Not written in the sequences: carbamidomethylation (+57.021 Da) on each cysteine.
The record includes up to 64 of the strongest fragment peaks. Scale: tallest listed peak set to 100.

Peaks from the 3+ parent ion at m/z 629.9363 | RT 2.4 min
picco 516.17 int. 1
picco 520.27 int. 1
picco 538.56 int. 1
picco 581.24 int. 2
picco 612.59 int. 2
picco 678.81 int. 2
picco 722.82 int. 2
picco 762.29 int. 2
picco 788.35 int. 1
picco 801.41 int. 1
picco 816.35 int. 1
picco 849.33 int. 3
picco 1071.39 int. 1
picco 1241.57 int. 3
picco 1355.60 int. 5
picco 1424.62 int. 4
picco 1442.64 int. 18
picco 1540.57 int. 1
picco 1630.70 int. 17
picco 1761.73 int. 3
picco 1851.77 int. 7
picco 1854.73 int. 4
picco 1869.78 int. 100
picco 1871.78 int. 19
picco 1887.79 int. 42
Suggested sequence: QEGMSNSDTHHTSEISK
Match confidence: highly likely, 90%
Mods: none
Formula: C74H118N24O32S
Calculated mass: 1886.8065 Da
Intensity explained: 38%
Backbone bonds with an ion: 5 of 16
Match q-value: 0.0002
Precursor neutral mass: 1886.787 Da
Stretches of unproven order: Q1-E2, G3-M4, S7-H10, H11-K17
Assigned peaks: 516.17 b5-NH3, 762.29 b14-H2O^2+, 801.41 y7, 1241.57 y11, 1355.60 y12, 1424.62 y13-H2O, 1442.64 y13, 1630.70 y15, 1887.79 precursor

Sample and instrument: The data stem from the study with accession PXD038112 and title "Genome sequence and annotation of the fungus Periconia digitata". Sampled organism(s): Periconia digitata. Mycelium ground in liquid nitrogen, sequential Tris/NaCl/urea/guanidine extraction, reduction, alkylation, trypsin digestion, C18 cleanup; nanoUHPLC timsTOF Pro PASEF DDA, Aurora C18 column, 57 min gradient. Sample details: strain: Y3 (CNCM I-4278); material: mycelium. The protease here was trypsin. Instrument = timsTOF Pro.